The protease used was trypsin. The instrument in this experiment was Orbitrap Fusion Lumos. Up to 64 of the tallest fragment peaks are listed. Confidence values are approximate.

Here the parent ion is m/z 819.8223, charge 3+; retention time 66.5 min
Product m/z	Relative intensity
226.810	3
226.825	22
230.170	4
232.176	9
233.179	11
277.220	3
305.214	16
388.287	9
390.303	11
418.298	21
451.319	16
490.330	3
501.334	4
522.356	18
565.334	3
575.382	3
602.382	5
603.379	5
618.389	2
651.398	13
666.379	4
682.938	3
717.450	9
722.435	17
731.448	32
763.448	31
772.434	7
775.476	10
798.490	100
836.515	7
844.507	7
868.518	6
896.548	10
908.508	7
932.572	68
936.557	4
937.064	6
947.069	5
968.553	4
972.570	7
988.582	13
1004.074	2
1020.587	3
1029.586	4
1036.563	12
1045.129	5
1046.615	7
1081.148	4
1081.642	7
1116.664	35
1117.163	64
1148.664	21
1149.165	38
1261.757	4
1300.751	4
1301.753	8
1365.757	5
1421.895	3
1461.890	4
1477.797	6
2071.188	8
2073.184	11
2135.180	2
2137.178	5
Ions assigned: 451.319 [y1 +K[TMTpro]]; 522.356 [y2 +A]; 651.398 [y3 +E]; 722.435 [y4 +A]; 932.572 [y6 +PL]; 682.938 [y7++ +K[TMTpro]]; 1421.895 [y8 +G]; 775.476 [y9++ +Q]; 896.548 [y11++ +LE]; 947.069 [y12++ +T]; 1020.587 [y13++ +M[Oxidation]]; 418.298 [b1 +[TMTpro]-L]; 565.334 [b2 +M[Oxidation]]; 666.379 [b3 +T]; 908.508 [b5 +LE]; 1036.563 [b6 +Q]; 763.448 [b8++ +GK[TMTpro]]; 868.518 [b10++ +PL]; 968.553 [b12++ +AE]; 1004.074 [b13++ +A]; 988.582 [y13-CH4SO++]; 501.334 [b2-CH4SO]; 602.382 [b3-CH4SO]; 844.507 [b5-CH4SO]; 972.570 [b6-CH4SO]; 1029.586 [b7-CH4SO]; 1461.890 [b8-CH4SO]; 390.303 [a1]; 798.490 [p-CH4SO+++]; 618.389 [int. QGK[TMTpro]]; 305.214 [whole tag]
Suggested sequence: [TMTpro]-LM[Oxidation]TLEQGK[TMTpro]PLAEAK[TMTpro] (confidence 99%)
Formula: C91[13C]21H192N20[15N]6O31S | Error: -1.8 ppm | Cleavages seen: 11 of 13 | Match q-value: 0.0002 | Neutral mass: 2456.445 Da | Order not fixed by the main ion series: L4-E5, P9-L10